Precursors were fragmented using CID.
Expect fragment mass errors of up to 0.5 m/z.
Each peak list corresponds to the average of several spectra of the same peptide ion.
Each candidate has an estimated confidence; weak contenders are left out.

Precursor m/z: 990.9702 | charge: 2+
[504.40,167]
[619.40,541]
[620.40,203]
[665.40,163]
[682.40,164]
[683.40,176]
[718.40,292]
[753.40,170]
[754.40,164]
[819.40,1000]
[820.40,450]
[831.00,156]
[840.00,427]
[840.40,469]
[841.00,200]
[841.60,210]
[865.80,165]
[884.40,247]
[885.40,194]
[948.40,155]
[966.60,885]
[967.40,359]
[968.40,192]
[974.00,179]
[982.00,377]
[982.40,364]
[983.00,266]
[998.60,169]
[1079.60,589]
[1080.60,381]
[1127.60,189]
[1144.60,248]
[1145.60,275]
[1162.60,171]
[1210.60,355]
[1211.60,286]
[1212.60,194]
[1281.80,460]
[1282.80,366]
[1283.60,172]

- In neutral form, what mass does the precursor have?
  Computed: 1979.926 Da. Method: (m/z − 1.00728) × 2.

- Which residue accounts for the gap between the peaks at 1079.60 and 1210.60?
  Delta = 131.00; match: methionine (M) (residue mass 131.04).

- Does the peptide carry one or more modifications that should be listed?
  The answer is no.

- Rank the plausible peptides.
  TNSPQTAAMLFTVDNDAGK
Reliability: high

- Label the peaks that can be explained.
  y5 504.40; y6 619.40; y6 M+1 620.40; b7-H2O 682.40; b7-NH3 683.40; y7 718.40; b8-H2O 753.40; y8 819.40; y8 M+1 820.40; y16-H2O²⁺ 831.00; y16²⁺ 840.40; b9-H2O 884.40; y9 966.60; y9 M+1 967.40; parent-H2O²⁺ 982.00; b10-NH3 998.60; y10 1079.60; y10 M+1 1080.60; b11-H2O 1144.60; b11-NH3 1145.60; b11 1162.60; y11 1210.60; y11 M+1 1211.60; y12 1281.80; y12 M+1 1282.80

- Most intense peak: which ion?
  The peak at m/z 819.40 is y8: the last 8 residues (TVDNDAGK), charge 1+.